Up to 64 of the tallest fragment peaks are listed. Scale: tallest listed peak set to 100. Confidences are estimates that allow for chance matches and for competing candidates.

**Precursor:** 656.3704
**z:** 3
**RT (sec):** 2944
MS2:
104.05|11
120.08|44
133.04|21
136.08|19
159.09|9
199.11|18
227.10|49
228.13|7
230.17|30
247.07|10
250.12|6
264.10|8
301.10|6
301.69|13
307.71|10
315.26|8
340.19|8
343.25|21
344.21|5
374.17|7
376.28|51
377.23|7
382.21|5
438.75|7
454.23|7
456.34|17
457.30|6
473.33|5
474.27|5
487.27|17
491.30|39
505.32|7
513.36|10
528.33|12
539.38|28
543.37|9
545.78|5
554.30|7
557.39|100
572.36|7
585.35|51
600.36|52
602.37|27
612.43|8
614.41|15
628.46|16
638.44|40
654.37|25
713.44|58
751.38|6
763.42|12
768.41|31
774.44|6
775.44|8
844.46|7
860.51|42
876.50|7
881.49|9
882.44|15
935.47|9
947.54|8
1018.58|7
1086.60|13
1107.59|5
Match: [TMT6plex]-LEQFLSRIALDGYGR
Est. probability: 85%
Modified residues: a TMT 6/10/11-plex tag on the N-terminus
Elemental formula: C86[13C]4H144N23[15N]O25
Calculated mass: 1966.0839 Da
Share of listed intensity explained: 22%
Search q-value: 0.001
Neutral mass: 1966.089 Da
Residues the ladder does not order: E2-Q3, F4-L5, R7-R15
Peak assignments: 1107.59 y10 | 554.30 y10^2 | 343.25 b1 | 600.36 b3 | 860.51 b5 | 947.54 b6 | 545.78 y10-NH3^2 | 315.26 a1 | 572.36 a3 | 120.08 immonium F | 136.08 immonium Y | 230.17 tag ion
Likely also present: [TMT6plex]-IQEYLAAMDTPEK[TMT6plex] (3+, m/z 656.36): 376.28 y1 | 505.32 y2 | 602.37 y3 | 763.42 b4 | 876.50 b5 | 1018.58 b7

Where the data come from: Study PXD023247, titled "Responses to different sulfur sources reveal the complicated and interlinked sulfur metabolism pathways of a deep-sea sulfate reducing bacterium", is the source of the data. Species: Oceanidesulfovibrio marinus. Sample conditions: run type: fraction series; strain: CS1; material: cells. Digestion: trypsin. The measurements used Q Exactive Plus as the mass spectrometer and HCD for fragmentation.